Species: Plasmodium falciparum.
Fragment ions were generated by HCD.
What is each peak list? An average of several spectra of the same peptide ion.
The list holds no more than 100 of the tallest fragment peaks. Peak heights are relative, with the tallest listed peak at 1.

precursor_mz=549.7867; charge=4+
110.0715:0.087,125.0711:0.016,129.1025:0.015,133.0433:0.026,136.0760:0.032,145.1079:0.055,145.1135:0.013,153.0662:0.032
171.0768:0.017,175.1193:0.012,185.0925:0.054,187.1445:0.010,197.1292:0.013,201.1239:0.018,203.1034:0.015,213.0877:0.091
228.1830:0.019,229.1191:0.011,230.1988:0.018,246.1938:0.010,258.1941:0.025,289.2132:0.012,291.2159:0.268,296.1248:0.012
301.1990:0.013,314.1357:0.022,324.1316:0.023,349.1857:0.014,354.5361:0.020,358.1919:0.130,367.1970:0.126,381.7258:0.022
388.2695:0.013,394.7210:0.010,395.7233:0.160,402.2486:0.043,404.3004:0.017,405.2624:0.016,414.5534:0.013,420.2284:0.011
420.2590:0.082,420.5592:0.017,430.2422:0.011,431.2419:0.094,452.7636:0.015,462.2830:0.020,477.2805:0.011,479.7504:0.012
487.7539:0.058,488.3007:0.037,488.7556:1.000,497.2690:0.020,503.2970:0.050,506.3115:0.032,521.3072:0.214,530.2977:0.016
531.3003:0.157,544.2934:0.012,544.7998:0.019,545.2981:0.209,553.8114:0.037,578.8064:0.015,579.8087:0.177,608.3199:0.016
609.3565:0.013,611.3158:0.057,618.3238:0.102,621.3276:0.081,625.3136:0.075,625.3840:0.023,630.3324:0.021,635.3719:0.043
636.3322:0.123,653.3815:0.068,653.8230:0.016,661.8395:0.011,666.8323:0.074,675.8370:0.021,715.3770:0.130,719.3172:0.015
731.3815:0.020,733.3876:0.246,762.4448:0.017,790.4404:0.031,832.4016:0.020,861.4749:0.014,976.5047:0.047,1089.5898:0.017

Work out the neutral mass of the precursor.
(m/z − 1.00728) × 4 = 2195.118 Da.

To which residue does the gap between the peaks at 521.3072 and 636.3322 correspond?
Measured gap 115.0250 versus residue mass 115.0269: a match to aspartate (D).

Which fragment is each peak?
291.2159 = y_1, 420.2590 = y_2, 521.3072 = y_3, 636.3322 = y_4, 733.3876 = y_5, 367.1970 = y_5++, 258.1941 = b_1, 405.2624 = b_2, 506.3115 = b_3, 653.3815 = b_4, 790.4404 = b_5, 395.7233 = b_5++, 861.4749 = b_6, 431.2419 = b_6++, 976.5047 = b_7, 488.7556 = b_7++, 1089.5898 = b_8, 545.2981 = b_8++, 625.3136 = b_9++, 675.8370 = b_10++, 402.2486 = y_2-H2O, 503.2970 = y_3-H2O, 618.3238 = y_4-H2O, 715.3770 = y_5-H2O, 358.1919 = y_5-H2O++, 488.3007 = b_3-H2O, 635.3719 = b_4-H2O, 479.7504 = b_7-H2O++, 666.8323 = b_10-H2O++, 230.1988 = a_1, 625.3840 = a_4, 762.4448 = a_5, 185.0925 = internal PD-CO, 201.1239 = internal DI-CO, 213.0877 = internal PD, 229.1191 = internal DI, 296.1248 = internal PDT-H2O, 314.1357 = internal PDT, 324.1316 = internal HAD, 110.0715 = H immonium, 133.0433 = C(cam) immonium, 145.1079 = intact tag

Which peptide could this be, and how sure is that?
(+144.10)-LFTFHADIC(+57.02)TLPDTEK(+144.10) (very strong, 99%)

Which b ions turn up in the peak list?
b1, b2, b3, b4, b5, b6, b7, b8, b9 and b10.

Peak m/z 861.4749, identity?
For m/z 861.4749, the assignment is b_6: the first 6 residues (LFTFHA), charge 1+.

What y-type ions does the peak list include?
y1, y2, y3, y4 and y5.